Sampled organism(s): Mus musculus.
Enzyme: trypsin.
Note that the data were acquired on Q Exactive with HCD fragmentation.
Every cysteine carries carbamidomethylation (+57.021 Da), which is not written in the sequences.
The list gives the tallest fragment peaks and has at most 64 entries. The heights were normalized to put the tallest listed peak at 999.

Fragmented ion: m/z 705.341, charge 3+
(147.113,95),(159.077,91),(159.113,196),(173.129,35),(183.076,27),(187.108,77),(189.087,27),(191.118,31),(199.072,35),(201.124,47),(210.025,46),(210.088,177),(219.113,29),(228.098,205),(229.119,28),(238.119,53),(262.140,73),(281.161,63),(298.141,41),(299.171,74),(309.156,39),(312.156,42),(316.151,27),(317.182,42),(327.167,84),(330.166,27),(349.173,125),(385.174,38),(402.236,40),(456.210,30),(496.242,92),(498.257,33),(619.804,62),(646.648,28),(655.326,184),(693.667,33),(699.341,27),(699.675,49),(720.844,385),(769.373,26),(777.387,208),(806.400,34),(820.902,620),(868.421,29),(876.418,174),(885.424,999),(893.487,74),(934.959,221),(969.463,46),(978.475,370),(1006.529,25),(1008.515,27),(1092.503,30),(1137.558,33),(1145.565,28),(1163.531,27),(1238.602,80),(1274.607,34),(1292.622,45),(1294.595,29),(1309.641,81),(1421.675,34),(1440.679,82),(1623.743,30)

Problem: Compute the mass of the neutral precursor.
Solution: Using (m/z − 1.00728) × 3, the mass is 2113.001 Da.

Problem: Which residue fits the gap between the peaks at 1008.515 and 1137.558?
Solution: Measured gap 129.043 versus residue mass 129.043: a match to glutamate (E).

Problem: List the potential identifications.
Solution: GTSVESIMATEDRQLFSDK
P(correct): 0.99

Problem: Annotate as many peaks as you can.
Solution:
885.424  y15++
820.902  y14++
720.844  y12++
978.475  y17++
934.959  y16++
777.387  y13++
228.098  b3-H2O
159.113  internal SV-CO
655.326  y11++
876.418  b9
349.173  y3
147.113  y1
496.242  y4
159.077  b2
327.167  b4-H2O
1440.679  y12
1309.641  y11
1238.602  y10
187.108  internal SV
893.487  y7
262.140  y2
619.804  y10++
699.675  prec-H2O+++ M+1
201.124  internal SI
969.463  y17-H2O++
1292.622  y11-NH3
312.156  internal ESI-H2O
298.141  internal SVE-H2O
173.129  internal SI-CO
1137.558  y9
456.210  b5-H2O
229.119  internal VE
1008.515  y8
699.341  prec-H2O+++
330.166  internal ESI
189.087  internal TS
316.151  internal SVE